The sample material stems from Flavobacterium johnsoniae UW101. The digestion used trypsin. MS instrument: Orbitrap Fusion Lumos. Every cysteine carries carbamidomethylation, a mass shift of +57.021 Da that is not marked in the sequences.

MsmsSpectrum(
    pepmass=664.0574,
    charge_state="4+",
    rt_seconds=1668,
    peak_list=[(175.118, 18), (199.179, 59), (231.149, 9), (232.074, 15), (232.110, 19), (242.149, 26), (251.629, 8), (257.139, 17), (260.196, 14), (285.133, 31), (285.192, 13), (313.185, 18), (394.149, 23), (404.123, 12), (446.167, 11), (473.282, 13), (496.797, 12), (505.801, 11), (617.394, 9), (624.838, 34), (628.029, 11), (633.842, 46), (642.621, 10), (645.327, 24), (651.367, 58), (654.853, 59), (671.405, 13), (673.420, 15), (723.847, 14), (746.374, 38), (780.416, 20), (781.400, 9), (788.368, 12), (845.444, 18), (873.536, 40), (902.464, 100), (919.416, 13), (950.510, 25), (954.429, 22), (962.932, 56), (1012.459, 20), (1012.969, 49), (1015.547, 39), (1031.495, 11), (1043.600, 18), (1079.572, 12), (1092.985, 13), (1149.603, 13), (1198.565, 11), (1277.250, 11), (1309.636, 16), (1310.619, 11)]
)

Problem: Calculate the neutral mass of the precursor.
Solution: Result 2652.200 Da; calc: (m/z − 1.00728) × 4.

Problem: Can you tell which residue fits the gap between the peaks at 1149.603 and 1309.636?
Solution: A gap of 160.033 fits cysteine (C) with carbamidomethylation, residue mass 160.031.

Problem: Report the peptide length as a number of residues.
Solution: 23 residues.

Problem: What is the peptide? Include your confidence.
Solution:
#1 LLGDACVSFDEHCAQGIEPNHKR, 99%

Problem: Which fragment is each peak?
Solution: 175.118 y1+, 651.367 y5+, 780.416 y6+, 950.510 y8+, 1149.603 y10+, 1309.636 y11+, 723.847 y12++, 788.368 y13++, 919.416 y15++, 962.932 y16++, 1012.459 y17++, 954.429 y16-NH3++, 199.179 a2+, 404.123 internal GDAC, 446.167 internal DACV

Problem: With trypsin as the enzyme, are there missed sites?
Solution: 1; cleavage was missed after K22.

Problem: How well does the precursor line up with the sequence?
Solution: Calculation gives m/z 664.0616, hence an error of -6.3 ppm.